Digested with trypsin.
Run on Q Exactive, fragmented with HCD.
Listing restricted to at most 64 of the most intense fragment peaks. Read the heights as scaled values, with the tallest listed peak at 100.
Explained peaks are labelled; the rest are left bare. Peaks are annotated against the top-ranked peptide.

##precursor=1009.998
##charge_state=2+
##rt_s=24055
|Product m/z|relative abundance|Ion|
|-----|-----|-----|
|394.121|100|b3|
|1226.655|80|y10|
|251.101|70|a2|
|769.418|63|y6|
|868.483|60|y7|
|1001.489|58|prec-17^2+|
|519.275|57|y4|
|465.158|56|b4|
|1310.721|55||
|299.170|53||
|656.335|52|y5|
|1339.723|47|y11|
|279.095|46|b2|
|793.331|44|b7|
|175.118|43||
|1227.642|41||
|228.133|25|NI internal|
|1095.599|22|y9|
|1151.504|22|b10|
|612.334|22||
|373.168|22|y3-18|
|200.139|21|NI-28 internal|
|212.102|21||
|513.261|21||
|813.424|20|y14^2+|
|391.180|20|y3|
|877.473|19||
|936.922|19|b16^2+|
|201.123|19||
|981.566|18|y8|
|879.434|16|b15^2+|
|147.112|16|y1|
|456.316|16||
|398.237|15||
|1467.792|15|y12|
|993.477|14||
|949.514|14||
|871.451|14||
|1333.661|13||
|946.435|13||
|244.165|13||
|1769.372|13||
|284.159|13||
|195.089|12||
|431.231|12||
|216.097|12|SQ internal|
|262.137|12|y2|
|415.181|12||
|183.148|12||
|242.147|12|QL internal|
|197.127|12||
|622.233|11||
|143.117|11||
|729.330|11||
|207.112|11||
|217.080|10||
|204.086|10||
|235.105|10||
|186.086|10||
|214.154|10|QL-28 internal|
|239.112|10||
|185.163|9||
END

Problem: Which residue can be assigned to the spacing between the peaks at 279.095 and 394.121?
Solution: The observed gap, 115.026, agrees with the residue mass of aspartate (D), 115.027.

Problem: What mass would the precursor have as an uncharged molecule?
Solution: Neutral mass: 2017.981 Da; formula: (m/z − 1.00728) × 2.

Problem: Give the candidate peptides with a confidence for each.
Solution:
1. DYDASQLMNIVLHKEDK [confident]

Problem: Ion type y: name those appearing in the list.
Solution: y1, y2, y3, y4, y5, y6, y7, y8, y9, y10, y11, y12 and y14.

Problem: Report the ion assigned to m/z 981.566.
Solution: The ion y8 gives the peak at m/z 981.566; it corresponds to the last 8 residues (IVLHKEDK), charge 1+.